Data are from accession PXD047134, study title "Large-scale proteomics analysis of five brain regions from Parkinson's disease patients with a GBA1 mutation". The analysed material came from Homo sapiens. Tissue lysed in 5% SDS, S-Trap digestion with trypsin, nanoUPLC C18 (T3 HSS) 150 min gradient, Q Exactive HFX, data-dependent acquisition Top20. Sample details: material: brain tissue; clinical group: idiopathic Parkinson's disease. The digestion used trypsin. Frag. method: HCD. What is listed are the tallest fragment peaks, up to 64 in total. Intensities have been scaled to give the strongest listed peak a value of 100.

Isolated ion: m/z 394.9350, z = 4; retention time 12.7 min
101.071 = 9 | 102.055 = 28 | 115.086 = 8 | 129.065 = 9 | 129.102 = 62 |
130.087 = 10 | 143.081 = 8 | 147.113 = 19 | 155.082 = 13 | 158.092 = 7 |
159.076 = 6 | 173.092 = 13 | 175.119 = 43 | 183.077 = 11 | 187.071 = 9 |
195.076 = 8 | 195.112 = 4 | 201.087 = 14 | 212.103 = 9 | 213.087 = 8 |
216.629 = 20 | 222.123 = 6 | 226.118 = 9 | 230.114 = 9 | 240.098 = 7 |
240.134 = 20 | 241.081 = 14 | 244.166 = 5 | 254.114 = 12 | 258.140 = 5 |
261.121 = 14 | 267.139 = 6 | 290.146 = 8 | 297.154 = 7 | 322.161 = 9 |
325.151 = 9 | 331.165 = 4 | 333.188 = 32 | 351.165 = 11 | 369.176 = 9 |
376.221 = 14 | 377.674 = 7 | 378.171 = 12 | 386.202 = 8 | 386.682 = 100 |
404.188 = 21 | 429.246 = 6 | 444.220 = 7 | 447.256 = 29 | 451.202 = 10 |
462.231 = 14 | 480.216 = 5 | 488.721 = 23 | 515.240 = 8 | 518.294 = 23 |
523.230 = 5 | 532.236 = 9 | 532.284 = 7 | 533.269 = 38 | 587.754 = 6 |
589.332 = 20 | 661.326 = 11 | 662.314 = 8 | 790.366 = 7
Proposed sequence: QKEQSGEEEKNDR, 99%
Modified residues: none
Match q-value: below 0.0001
From protein: Sodium channel protein type 2 subunit alpha (SCN2A, Q99250)
Position in protein: 510-522
Taxon: Homo sapiens
Precursor neutral mass: 1575.711 Da
Explained peaks:
101.071 = 9 (a1) | 102.055 = 28 (E immonium) | 115.086 = 8 (n/a) | 129.065 = 9 (n/a) | 129.102 = 62 (n/a) |
130.087 = 10 (n/a) | 143.081 = 8 (n/a) | 147.113 = 19 (n/a) | 155.082 = 13 (n/a) | 158.092 = 7 (y1-NH3) |
159.076 = 6 (n/a) | 173.092 = 13 (n/a) | 175.119 = 43 (y1) | 183.077 = 11 (n/a) | 187.071 = 9 (n/a) |
195.076 = 8 (n/a) | 195.112 = 4 (n/a) | 201.087 = 14 (n/a) | 212.103 = 9 (n/a) | 213.087 = 8 (n/a) |
216.629 = 20 (n/a) | 222.123 = 6 (n/a) | 226.118 = 9 (n/a) | 230.114 = 9 (n/a) | 240.098 = 7 (n/a) |
240.134 = 20 (b2-NH3) | 241.081 = 14 (n/a) | 244.166 = 5 (n/a) | 254.114 = 12 (n/a) | 258.140 = 5 (n/a) |
261.121 = 14 (n/a) | 267.139 = 6 (n/a) | 290.146 = 8 (y2) | 297.154 = 7 (n/a) | 322.161 = 9 (y5-H2O²⁺) |
325.151 = 9 (n/a) | 331.165 = 4 (y5²⁺) | 333.188 = 32 (n/a) | 351.165 = 11 (n/a) | 369.176 = 9 (b3-NH3) |
376.221 = 14 (n/a) | 377.674 = 7 (n/a) | 378.171 = 12 (n/a) | 386.202 = 8 (b3) | 386.682 = 100 (y6-H2O²⁺) |
404.188 = 21 (y3) | 429.246 = 6 (n/a) | 444.220 = 7 (n/a) | 447.256 = 29 (n/a) | 451.202 = 10 (y7-H2O²⁺) |
462.231 = 14 (n/a) | 480.216 = 5 (n/a) | 488.721 = 23 (y8²⁺) | 515.240 = 8 (n/a) | 518.294 = 23 (n/a) |
523.230 = 5 (b9²⁺) | 532.236 = 9 (y9²⁺) | 532.284 = 7 (y4) | 533.269 = 38 (n/a) | 587.754 = 6 (y10-NH3²⁺) |
589.332 = 20 (n/a) | 661.326 = 11 (y5) | 662.314 = 8 (n/a) | 790.366 = 7 (y6)
Probable second peptide in the scan: QEAEGTR, 2+, precursor 395.69. Ions: y3 333.188, y4 462.231, y5 533.269, y6 662.314